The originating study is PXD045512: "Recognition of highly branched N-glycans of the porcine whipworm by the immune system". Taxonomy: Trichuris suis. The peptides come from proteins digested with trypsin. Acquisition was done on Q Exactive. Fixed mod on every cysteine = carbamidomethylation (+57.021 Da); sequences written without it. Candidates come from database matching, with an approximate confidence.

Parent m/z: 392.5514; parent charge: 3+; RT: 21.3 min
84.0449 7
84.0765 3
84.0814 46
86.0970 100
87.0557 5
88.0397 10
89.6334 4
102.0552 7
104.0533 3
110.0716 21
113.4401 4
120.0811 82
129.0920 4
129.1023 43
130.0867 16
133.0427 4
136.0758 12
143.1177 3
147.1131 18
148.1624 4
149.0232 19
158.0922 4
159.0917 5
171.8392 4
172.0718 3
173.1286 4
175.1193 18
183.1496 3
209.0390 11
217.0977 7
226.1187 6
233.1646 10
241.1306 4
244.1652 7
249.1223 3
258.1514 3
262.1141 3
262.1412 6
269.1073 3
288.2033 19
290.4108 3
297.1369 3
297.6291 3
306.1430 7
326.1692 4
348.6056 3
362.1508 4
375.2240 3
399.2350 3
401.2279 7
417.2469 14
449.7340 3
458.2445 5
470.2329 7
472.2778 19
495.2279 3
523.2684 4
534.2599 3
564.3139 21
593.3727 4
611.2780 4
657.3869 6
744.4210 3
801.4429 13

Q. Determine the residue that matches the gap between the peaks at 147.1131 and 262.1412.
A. A gap of 115.0281 fits aspartate (D), residue mass 115.0269.

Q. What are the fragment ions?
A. 147.11 y1, 262.14 y2, 375.22 y3, 472.28 y4, 657.39 y6, 744.42 y7, 801.44 y8, 401.23 y8(2+), 458.24 y9(2+), 129.10 y1-H2O, 130.09 y1-NH3, 449.73 y9-NH3(2+), 523.27 y10-NH3(2+), 233.16 a2, 172.07 int(NG), 326.17 int(PID), 84.08 imm. K-NH3, 86.10 imm. L/I, 87.06 imm. N, 88.04 imm. D, 120.08 imm. F

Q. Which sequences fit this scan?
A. IFNGSGKPIDK, 99%